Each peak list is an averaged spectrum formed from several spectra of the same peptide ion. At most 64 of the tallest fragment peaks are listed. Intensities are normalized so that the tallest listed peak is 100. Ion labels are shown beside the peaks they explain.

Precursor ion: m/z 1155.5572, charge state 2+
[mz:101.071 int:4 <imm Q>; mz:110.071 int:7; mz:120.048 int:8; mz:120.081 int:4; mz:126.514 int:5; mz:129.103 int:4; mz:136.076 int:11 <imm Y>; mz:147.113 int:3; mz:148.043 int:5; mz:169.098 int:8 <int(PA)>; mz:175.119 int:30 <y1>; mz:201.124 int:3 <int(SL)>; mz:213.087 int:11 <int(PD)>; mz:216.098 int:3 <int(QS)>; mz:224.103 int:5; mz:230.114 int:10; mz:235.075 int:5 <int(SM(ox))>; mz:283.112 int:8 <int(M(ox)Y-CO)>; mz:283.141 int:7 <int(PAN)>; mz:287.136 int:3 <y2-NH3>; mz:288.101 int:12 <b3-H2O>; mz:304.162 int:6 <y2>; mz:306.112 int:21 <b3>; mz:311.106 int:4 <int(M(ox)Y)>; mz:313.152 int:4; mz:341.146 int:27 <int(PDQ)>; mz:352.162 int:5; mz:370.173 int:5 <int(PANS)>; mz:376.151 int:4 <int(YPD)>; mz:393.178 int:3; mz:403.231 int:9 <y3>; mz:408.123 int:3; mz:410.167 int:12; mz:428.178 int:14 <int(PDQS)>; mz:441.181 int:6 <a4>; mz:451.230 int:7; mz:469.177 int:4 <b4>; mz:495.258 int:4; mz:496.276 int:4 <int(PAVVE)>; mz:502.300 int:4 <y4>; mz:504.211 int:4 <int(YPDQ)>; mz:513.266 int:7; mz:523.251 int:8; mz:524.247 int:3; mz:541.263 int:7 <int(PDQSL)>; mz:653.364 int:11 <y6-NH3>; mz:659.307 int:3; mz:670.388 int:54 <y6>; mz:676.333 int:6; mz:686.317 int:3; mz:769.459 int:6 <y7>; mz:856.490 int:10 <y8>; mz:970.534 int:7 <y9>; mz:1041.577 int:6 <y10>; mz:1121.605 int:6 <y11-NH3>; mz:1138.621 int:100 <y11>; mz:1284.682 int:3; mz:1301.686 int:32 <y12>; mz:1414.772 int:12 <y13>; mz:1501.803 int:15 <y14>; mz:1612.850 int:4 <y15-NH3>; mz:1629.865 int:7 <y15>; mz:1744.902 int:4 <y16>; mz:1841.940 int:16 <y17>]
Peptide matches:
1) ASM(ox)YPDQSLYPANSVPAVVER (99%)
Modifications: oxidation on M3; Calculated monoisotopic mass: 2309.0998 Da; Backbone bonds with an ion: 17 of 20; Protein match: Isocitrate lyase (aceA, P0A9G6); Protein positions: 103-123; Residues whose order the peaks leave open: A1-M3, P16-A17

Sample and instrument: The sample derives from Escherichia coli. Fragmentation technique: HCD.